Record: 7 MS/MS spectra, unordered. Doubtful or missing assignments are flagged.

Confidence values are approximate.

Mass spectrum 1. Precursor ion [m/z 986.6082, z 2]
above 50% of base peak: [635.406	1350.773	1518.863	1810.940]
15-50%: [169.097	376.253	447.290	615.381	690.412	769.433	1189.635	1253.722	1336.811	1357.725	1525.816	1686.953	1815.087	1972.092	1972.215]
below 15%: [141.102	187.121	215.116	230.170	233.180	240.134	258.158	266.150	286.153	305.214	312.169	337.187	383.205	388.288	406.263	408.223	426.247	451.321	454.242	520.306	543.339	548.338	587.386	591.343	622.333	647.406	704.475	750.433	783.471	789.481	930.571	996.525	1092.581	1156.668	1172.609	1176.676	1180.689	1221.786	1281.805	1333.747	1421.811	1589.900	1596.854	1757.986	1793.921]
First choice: (+304.21)-TNAVVK(+304.21)DPSK(+304.21) picked at isotope +1
Posterior probability: 0.99
Modifications: a TMTpro tag on the N-terminus, a TMTpro tag on K6 and a TMTpro tag on K10
Formula: C69[13C]21H154N16[15N]6O25
Monoisotopic mass: 1970.1982 Da
Bonds covered: 8 of 9
Protein match: Laminin subunit alpha-2 (LAMA2, P24043)
Measured neutral mass: 1971.202 Da (M+1 peak)
Residues the ladder does not order: P8-S9
Fragment assignments: 305.214 is tag ion | 406.263 is b1 | 451.321 is y1 | 520.306 is b2 | 591.343 is b3 | 635.406 is y3 | 690.412 is b4 | 750.433 is y4 | 789.481 is b5 | 1221.786 is b6 | 1281.805 is y6 | 1336.811 is b7

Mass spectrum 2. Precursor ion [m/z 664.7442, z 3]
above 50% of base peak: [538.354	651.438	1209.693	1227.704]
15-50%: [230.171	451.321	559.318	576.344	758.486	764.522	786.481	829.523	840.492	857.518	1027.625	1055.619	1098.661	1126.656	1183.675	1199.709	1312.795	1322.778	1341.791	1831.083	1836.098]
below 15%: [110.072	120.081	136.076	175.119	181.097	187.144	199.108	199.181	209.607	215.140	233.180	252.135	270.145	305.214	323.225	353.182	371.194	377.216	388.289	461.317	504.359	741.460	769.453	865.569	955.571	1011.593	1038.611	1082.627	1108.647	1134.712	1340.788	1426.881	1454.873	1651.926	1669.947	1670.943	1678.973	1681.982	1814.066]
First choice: (+304.21)-RDPIAPTATLLSK(+304.21) picked at isotope +1
Posterior probability: 0.99
Modifications: a TMTpro tag on the N-terminus and a TMTpro tag on K13
Formula: C77[13C]14H157N19[15N]4O25
Monoisotopic mass: 1990.2072 Da
Bonds covered: 10 of 12
Protein match: Nascent polypeptide-associated complex subunit alpha, muscle-specific form (NACA, E9PAV3)
Measured neutral mass: 1991.211 Da (M+1 peak)
Residues the ladder does not order: P3-I4, P6-T7
Fragment assignments: 181.097 is int(PT-H2O) | 187.144 is int(TL-CO) | 199.108 is int(PT) | 215.140 is int(TL) | 252.135 is int(APT-H2O) | 270.145 is int(APT) | 305.214 is tag ion | 371.194 is int(PTAT) | 451.321 is y1 | 461.317 is b1 | 538.354 is y2 | 559.318 is b2-NH3 | 576.344 is b2 | 651.438 is y3 | 758.486 is a4 | 764.522 is y4 | 769.453 is b4-NH3 | 786.481 is b4 | 829.523 is a5 | 840.492 is b5-NH3 | 857.518 is b5 | 865.569 is y5 | 1027.625 is a7 | 1055.619 is b7 | 1098.661 is a8 | 1108.647 is b8-H2O | 1126.656 is b8 | 1134.712 is y8 | 1199.709 is a9 | 1209.693 is b9-H2O | 1227.704 is b9 | 1312.795 is a10 | 1322.778 is b10-H2O | 1340.788 is b10 | 1341.791 is b10+i

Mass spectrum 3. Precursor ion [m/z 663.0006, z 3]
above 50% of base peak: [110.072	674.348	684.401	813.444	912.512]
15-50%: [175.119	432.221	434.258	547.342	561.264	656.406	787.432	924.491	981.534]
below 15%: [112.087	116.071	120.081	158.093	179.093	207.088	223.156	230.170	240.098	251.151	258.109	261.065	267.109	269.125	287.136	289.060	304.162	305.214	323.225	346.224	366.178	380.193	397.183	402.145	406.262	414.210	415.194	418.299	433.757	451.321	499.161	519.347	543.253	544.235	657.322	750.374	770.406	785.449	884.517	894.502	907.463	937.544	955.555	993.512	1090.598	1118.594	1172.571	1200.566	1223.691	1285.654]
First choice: [+304.2071]-ELHEVC[+47.9847]HLLEQER
Posterior probability: 0.40
Other contenders: something unlisted (prob. 0.60)
Measured neutral mass: 1985.980 Da
Fragment assignments: 110.072 is imm H | 112.087 is imm R-NH3 | 158.093 is y1-NH3 | 175.119 is y1 | 223.156 is int(LH-CO) | 240.098 is int(EQ-H2O) | 251.151 is int(LH) | 258.109 is int(EQ) | 261.065 is int(C[+47.9847]H-CO) | 267.109 is int(HE) | 287.136 is y2-NH3 | 289.060 is int(C[+47.9847]H) | 304.162 is y2 | 305.214 is tag ion | 366.178 is int(HEV) | 380.193 is int(LHE) | 402.145 is int(C[+47.9847]HL) | 406.262 is a1 | 414.210 is y3-H2O | 415.194 is y3-NH3 | 432.221 is y3 | 434.258 is b1 | 519.347 is a2 | 543.253 is y4-H2O | 544.235 is y4-NH3 | 547.342 is b2 | 561.264 is y4 | 656.406 is a3 | 657.322 is b8²⁺ | 674.348 is y5 | 684.401 is b3 | 770.406 is y6-NH3 | 785.449 is a4 | 787.432 is y6 | 813.444 is b4 | 884.517 is a5 | 894.502 is b5-H2O | 907.463 is y7-NH3 | 912.512 is b5 | 924.491 is y7 | 1172.571 is a7 | 1200.566 is b7

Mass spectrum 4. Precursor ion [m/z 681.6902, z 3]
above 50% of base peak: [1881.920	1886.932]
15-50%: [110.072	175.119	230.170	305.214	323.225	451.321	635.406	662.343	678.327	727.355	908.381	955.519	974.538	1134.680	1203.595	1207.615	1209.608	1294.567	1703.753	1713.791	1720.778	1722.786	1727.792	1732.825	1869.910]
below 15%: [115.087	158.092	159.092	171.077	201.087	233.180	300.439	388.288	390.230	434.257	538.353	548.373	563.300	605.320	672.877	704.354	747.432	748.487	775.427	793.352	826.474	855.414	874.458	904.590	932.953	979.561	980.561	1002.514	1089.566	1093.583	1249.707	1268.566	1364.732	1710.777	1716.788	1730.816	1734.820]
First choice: (+304.21)-EEDDDTERLPSK(+304.21) picked at isotope +1
Posterior probability: 0.99
Modifications: a TMTpro tag on the N-terminus and a TMTpro tag on K12
Formula: C73[13C]14H142N18[15N]4O33
Monoisotopic mass: 2041.0461 Da
Bonds covered: 10 of 11
Protein match: Protein canopy homolog 4 (CNPY4, Q8N129)
Measured neutral mass: 2042.049 Da (M+1 peak)
Residues the ladder does not order: T6-E7
Fragment assignments: 305.214 is tag ion | 434.257 is b1 | 451.321 is y1 | 538.353 is y2 | 563.300 is b2 | 635.406 is y3 | 678.327 is b3 | 748.487 is y4 | 793.352 is b4 | 904.590 is y5 | 908.381 is b5 | 1134.680 is y7 | 1249.707 is y8 | 1294.567 is b8 | 1364.732 is y9

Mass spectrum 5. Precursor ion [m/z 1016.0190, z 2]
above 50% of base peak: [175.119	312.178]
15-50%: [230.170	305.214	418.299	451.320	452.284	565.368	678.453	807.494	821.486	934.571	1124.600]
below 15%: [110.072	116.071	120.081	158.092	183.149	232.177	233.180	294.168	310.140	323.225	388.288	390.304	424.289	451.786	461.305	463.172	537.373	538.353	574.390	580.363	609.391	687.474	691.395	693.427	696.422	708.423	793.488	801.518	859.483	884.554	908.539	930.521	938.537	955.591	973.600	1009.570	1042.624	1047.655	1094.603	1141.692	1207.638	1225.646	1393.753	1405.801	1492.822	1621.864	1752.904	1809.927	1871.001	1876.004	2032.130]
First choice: [+304.2071]-LFQQILSGVDYC[+47.9847]HR
Posterior probability: 0.40
Other contenders: something unlisted (prob. 0.60)
Measured neutral mass: 2030.023 Da
Fragment assignments: 110.072 is imm H | 120.081 is imm F | 158.092 is y1-NH3 | 175.119 is y1 | 294.168 is y2-H2O | 305.214 is tag ion | 312.178 is y2 | 390.304 is a1 | 418.299 is b1 | 463.172 is y3 | 537.373 is a2 | 565.368 is b2 | 693.427 is b3 | 793.488 is a4 | 821.486 is b4 | 934.571 is b5 | 1047.655 is b6 | 1405.801 is b10

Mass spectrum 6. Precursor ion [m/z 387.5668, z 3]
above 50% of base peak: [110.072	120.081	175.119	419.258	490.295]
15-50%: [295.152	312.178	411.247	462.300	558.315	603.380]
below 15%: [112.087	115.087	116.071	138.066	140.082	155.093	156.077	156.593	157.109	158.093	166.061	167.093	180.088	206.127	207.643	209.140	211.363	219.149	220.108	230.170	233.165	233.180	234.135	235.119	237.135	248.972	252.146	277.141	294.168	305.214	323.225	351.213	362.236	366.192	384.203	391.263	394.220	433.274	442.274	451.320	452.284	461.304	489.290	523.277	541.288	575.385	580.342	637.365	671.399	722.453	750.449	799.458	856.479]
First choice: (+304.21)-GGALFVHR
Posterior probability: 0.99
Modifications: a TMTpro tag on the N-terminus
Formula: C47[13C]7H86N14[15N]2O12
Monoisotopic mass: 1159.6787 Da
Bonds covered: 7 of 7
Protein match: NADH dehydrogenase [ubiquinone] flavoprotein 2, mitochondrial (NDUFV2, P19404)
Measured neutral mass: 1159.679 Da
Residues the ladder does not order: none
Fragment assignments: 110.072 is imm H | 112.087 is imm R-NH3 | 120.081 is imm F | 156.593 is y2²⁺ | 157.109 is y1-H2O | 158.093 is y1-NH3 | 175.119 is y1 | 206.127 is y3²⁺ | 209.140 is int(VH-CO) | 237.135 is int(VH) | 294.168 is y2-H2O | 295.152 is y2-NH3 | 305.214 is tag ion | 312.178 is y2 | 362.236 is b1 | 384.203 is int(FVH) | 391.263 is a2 | 394.220 is y3-NH3 | 411.247 is y3 | 419.258 is b2 | 462.300 is a3 | 490.295 is b3 | 541.288 is y4-NH3 | 558.315 is y4 | 575.385 is a4 | 603.380 is b4 | 671.399 is y5 | 722.453 is a5 | 750.449 is b5 | 799.458 is y7

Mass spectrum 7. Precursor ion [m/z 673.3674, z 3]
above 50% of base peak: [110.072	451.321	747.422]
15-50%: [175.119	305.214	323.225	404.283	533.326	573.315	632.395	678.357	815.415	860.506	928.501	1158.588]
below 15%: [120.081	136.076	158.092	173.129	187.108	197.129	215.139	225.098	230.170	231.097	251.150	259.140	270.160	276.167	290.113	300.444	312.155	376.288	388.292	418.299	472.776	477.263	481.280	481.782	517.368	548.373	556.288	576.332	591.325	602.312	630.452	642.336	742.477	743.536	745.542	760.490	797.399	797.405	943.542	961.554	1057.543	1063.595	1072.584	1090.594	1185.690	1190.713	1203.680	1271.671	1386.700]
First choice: (+304.21)-LDVDITELHSW(+15.99)ITR
Posterior probability: 0.75
Other contenders: something unlisted (prob. 0.25)
Measured neutral mass: 2017.080 Da
Fragment assignments: 110.072 is imm H | 158.092 is y1-NH3 | 175.119 is y1 | 197.129 is int(IT-H2O) | 215.139 is int(IT) | 225.098 is int(HS) | 231.097 is int(TE) | 251.150 is int(LH) | 259.140 is y2-NH3 | 276.167 is y2 | 290.113 is int(SW(+15.99)) | 305.214 is tag ion | 418.299 is b1 | 533.326 is b2 | 573.315 is y4-H2O | 591.325 is y4 | 632.395 is b3 | 678.357 is y5 | 747.422 is b4 | 797.405 is y6-H2O | 815.415 is y6 | 860.506 is b5 | 928.501 is y7 | 943.542 is b6-H2O | 961.554 is b6 | 1057.543 is y8 | 1072.584 is b7-H2O | 1090.594 is b7 | 1158.588 is y9 | 1203.680 is b8 | 1271.671 is y10 | 1386.700 is y11

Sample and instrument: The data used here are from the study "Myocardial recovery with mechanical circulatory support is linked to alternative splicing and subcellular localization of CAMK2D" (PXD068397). Organism of origin: Homo sapiens. For digestion, trypsin was used. Instrument of acquisition: Q Exactive HF-X. Fragment peaks have been charge-reduced to 1+ wherever their charge could be determined.